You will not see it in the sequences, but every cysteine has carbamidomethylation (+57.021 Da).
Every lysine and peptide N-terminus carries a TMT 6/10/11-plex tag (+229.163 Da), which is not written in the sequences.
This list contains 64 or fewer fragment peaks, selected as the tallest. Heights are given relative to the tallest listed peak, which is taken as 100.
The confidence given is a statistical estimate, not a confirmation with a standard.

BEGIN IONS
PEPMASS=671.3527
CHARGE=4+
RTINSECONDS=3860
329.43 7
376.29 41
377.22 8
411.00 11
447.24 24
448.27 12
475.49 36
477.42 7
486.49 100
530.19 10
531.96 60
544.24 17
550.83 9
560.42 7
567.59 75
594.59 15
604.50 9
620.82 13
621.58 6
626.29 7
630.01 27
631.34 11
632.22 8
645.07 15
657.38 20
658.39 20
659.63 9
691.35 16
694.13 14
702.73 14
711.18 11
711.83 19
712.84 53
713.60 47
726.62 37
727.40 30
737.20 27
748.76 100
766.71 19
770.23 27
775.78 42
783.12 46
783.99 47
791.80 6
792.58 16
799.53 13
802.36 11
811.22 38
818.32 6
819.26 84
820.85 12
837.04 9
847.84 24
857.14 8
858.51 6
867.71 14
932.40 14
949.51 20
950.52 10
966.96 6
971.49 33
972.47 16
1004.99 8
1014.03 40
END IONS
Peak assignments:
530.19	y4
971.49	y8
486.49	y8++
550.83	y9++ +E
594.59	y10++ +S
630.01	y11++ +A
711.83	y12++ +Y
775.78	y13++ +Q
811.22	y14++ +A
867.71	y15++ +L
544.24	b3 +TNV
657.38	b4 +L
949.51	b6 +YE
712.84	b10++
748.76	b11++ +A
791.80	b12++ +S
858.51	y15-H2O++
783.12	b12-H2O++
932.40	y16++ or b6-NH3
950.52	b6 isotope
972.47	y8 isotope
Matches: {"TNVLYELAQYASEPSEQELLR": 0.99}
Modified residues: only the fixed ones; Molecular formula: C116[13C]4H189N28[15N]O40; Monoisotopic mass: 2681.3751 Da; Intensity explained: 40%; Bond coverage: 11 of 20; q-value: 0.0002; Protein's organism: Homo sapiens

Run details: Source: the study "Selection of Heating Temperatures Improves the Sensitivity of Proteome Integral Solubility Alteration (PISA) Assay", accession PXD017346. The sample originates from Homo sapiens. Conditions of this sample: material: cell line lysate. Proteolysis: trypsin. Spectra from Orbitrap Fusion, fragmentation method CID. Expect fragment mass errors of up to 0.5 m/z.